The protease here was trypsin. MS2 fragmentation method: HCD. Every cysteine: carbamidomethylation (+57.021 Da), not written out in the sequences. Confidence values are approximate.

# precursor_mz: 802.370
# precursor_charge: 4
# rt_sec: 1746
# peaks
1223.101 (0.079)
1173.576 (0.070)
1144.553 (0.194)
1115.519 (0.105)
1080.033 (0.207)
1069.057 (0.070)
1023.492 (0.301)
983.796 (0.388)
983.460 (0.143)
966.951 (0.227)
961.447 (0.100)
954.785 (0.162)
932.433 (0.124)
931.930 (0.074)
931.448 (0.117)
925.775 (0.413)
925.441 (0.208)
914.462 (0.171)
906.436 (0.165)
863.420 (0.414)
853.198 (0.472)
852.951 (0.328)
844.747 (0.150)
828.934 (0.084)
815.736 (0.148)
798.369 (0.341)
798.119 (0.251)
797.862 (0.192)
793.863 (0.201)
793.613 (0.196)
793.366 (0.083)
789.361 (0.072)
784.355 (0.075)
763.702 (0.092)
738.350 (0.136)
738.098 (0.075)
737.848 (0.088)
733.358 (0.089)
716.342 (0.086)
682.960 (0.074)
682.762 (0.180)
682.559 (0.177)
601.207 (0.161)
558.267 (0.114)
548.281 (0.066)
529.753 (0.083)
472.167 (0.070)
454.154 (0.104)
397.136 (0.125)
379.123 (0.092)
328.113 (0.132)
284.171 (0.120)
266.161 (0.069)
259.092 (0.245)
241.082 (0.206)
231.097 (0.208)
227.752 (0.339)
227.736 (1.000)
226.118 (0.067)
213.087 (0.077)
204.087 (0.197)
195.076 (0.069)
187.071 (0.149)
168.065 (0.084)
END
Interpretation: EESSGEGSGVEILANRPYTDGPGGNGQYTHK
Match confidence: 99%
Mods: none; Calculated monoisotopic mass: 3205.4548 Da; Share of listed intensity explained: 51%; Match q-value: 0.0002; Residues whose order the peaks leave open: G7-V10, A14-D20, G23-N25, Y28-T29, H30-K31
Fragment ions:
ion	m/z
y2	284.171
y4	548.281
y5^3	226.118
y6	733.358
y9	961.447
y10^2	529.753
y11	1115.519
y11^2	558.267
y18^2	966.951
y19^2	1023.492
y20^2	1080.033
y21^2	1144.553
y25^3	863.420
y26^3	906.436
y27^3	925.441
y29^3	983.460
y29^4	737.848
b2	259.092
y2-H2O	266.161
y6-NH3	716.342
b2-H2O	241.082
b3-H2O	328.113
b5-H2O	472.167
b6-H2O	601.207
a2	231.097
prec-H2O^4	797.862
prec-NH3^4	798.119
y29^4 M+1	738.098
y29^4 M+2	738.350
prec-NH3^4 M+1	798.369
y27^3 M+1	925.775
y29^3 M+1	983.796